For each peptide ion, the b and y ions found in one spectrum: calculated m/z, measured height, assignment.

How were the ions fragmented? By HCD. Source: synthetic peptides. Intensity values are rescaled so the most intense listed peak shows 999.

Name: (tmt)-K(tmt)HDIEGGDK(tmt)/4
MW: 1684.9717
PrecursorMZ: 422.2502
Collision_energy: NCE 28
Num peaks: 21
242.167 30 b2^3+
246.155 110 y2^2+
274.666 40 y3^2+
280.509 220 b3^3+
303.176 30 y4^2+
318.204 90 b4^3+
361.218 190 b5^3+
362.747 80 b2^2+
376.276 440 y1
380.226 130 b6^3+
399.233 20 b7^3+
420.261 999 b3^2+
437.575 50 b8^3+
476.803 290 b4^2+
491.303 180 y2
541.324 270 b5^2+
548.324 90 y3
569.835 100 b6^2+
598.345 70 b7^2+
605.346 290 y4
734.388 80 y5

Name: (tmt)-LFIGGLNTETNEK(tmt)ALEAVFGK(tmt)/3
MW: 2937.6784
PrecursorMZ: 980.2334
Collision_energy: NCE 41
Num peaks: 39
343.254 959 b1
376.276 220 y1
433.297 430 y2
490.323 999 b2
580.366 549 y3
603.407 340 b3
660.428 190 b4
679.434 190 y4
710.950 100 y9^2+
717.450 320 b5
750.471 280 y5
775.471 40 y10^2+
830.534 150 b6
832.493 40 y11^2+
879.514 170 y6
883.017 60 y12^2+
938.533 120 b13^2+
944.577 160 b7
947.538 30 y13^2+
974.051 90 b14^2+
992.598 140 y7
998.062 30 y14^2+
1030.593 60 b15^2+
1045.624 60 b8
1055.083 30 y15^2+
1063.635 160 y8
1095.115 140 b16^2+
1130.633 80 b17^2+
1140.136 20 y17^2+
1168.647 50 y18^2+
1174.667 80 b9
1180.167 20 b18^2+
1225.189 40 y19^2+
1253.702 10 b19^2+
1275.715 40 b10
1298.723 30 y20^2+
1389.758 40 b11
1420.893 20 y9
1518.800 50 b12

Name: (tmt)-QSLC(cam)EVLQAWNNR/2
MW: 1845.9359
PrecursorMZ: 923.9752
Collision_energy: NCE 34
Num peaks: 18
175.119 428 y1
358.229 999 b1
403.205 143 y3
445.261 571 b2
558.345 428 b3
589.284 285 y4
660.321 428 y5
718.376 285 b4
788.380 285 y6
847.418 571 b5
901.464 571 y7
946.487 714 b6
1000.532 285 y8
1059.571 285 b7
1187.629 285 b8
1258.666 285 b9
1289.606 143 y10
1489.722 285 y12

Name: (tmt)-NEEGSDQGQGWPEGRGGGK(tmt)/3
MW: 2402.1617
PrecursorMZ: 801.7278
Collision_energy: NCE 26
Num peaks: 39
344.213 270 b1
352.224 30 y5^2+
376.276 100 y1
380.735 500 y6^2+
433.297 60 y2
445.256 160 y7^2+
473.256 330 b2
490.319 80 y3
493.783 340 y8^2+
547.340 410 y4
586.822 90 y9^2+
602.298 300 b3
615.333 150 y10^2+
659.320 130 b4
679.362 60 y11^2+
707.873 140 y12^2+
746.352 140 b5
760.463 150 y6
771.902 989 y13^2+
829.416 140 y14^2+
861.379 999 b6
872.932 60 y15^2+
889.505 20 y7
901.443 320 y16^2+
928.922 80 b15^2+
957.432 70 b16^2+
965.964 200 y17^2+
986.558 390 y8
989.437 150 b7
1014.454 20 b18^2+
1030.485 160 y18^2+
1046.459 140 b8
1172.637 40 y9
1174.517 150 b9
1229.659 100 y10
1231.539 300 b10
1414.739 40 y12
1417.618 150 b11
1643.714 50 b13

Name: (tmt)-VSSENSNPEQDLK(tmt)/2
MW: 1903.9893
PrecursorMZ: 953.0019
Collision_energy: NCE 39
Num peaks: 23
329.239 509 b1
376.276 589 y1
416.271 260 b2
489.360 999 y2
503.303 150 b3
604.387 250 y3
632.345 290 b4
732.445 190 y4
746.388 250 b5
833.420 200 b6
861.488 50 y5
947.463 490 b7
958.541 519 y6
1044.516 30 b8
1072.584 70 y7
1159.616 70 y8
1173.558 80 b9
1273.659 50 y9
1301.617 40 b10
1416.644 130 b11
1489.733 20 y11
1529.728 20 b12
1576.765 50 y12

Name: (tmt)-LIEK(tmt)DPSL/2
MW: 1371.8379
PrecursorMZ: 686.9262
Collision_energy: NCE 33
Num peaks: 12
316.187 20 y3
343.254 70 b1
456.338 30 b2
471.823 20 b4^2+
529.337 999 b5^2+
577.863 10 b6^2+
585.381 30 b3
621.379 40 b7^2+
788.472 20 y5
917.514 30 y6
1030.598 40 y7
1057.666 10 b5

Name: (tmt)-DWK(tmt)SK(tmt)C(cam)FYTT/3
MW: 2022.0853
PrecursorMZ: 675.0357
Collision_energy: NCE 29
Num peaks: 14
120.066 93 y1
221.113 163 y2
345.197 999 b1
444.771 209 b3^2+
488.287 70 b4^2+
531.276 70 b2
666.916 116 b5^2+
746.915 139 y8^2+
820.465 116 b7^2+
839.955 511 y9^2+
901.997 139 b8^2+
952.521 23 b9^2+
1048.533 23 y6
1135.566 46 y7

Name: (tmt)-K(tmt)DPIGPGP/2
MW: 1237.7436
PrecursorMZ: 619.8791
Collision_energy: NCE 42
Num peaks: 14
116.071 379 y1
173.092 689 y2
270.145 654 y3
327.166 344 y4
456.800 413 b4^2+
485.310 551 b5^2+
533.837 103 b6^2+
537.303 103 y6
562.347 138 b7^2+
587.428 310 b1
702.455 999 b2
799.508 138 b3
912.592 172 b4
969.613 138 b5

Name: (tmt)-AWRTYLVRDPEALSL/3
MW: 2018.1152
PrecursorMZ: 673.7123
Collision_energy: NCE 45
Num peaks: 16
132.102 999 y1
219.134 879 y2
301.207 679 b1
322.198 320 b3^2+
372.721 80 b4^2+
454.253 200 b5^2+
487.287 300 b2
510.795 500 b6^2+
560.329 440 b7^2+
638.380 180 b8^2+
643.388 100 b3
688.875 260 y12^2+
695.893 280 b9^2+
808.941 180 b11^2+
844.460 80 b12^2+
1119.651 100 b7

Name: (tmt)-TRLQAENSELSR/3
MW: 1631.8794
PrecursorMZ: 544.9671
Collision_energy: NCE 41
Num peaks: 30
175.119 579 y1
244.163 170 b2^2+
262.151 160 y2
300.705 30 b3^2+
331.218 70 b1
364.734 90 b4^2+
375.235 400 y3
400.253 50 b5^2+
464.774 300 b6^2+
487.319 20 b2
504.278 160 y4
521.796 549 b7^2+
565.312 519 b8^2+
591.310 330 y5
600.403 230 b3
629.833 999 b9^2+
651.842 40 y11^2+
686.375 130 b10^2+
705.353 460 y6
728.462 30 b4
729.891 140 b11^2+
799.499 10 b5
834.395 230 y7
905.432 290 y8
928.541 40 b6
1033.491 100 y9
1042.584 30 b7
1129.616 30 b8
1146.575 120 y10
1258.659 90 b9

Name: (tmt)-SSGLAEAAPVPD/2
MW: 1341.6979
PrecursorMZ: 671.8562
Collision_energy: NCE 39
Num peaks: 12
231.098 999 y2
317.202 40 b1
404.234 30 b2
427.219 10 y4
461.256 70 b3
574.340 220 b4
645.377 220 b5
774.419 430 b6
845.457 380 b7
916.494 360 b8
1013.547 30 b9
1112.615 30 b10

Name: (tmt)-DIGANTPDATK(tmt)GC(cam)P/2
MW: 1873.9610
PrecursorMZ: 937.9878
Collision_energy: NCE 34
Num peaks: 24
116.071 10 y1
276.101 30 y2
345.197 999 b1
458.281 410 b2
515.303 370 b3
586.340 360 b4
690.381 240 y4
700.383 539 b5
771.930 340 b11^2+
791.428 230 y5
800.441 270 b12^2+
801.430 460 b6
862.465 569 y6
880.456 629 b13^2+
977.492 80 y7
1013.510 480 b8
1074.545 589 y8
1084.547 90 b9
1175.593 160 y9
1185.595 60 b10
1289.636 80 y10
1360.673 50 y11
1417.694 140 y12
1530.778 90 y13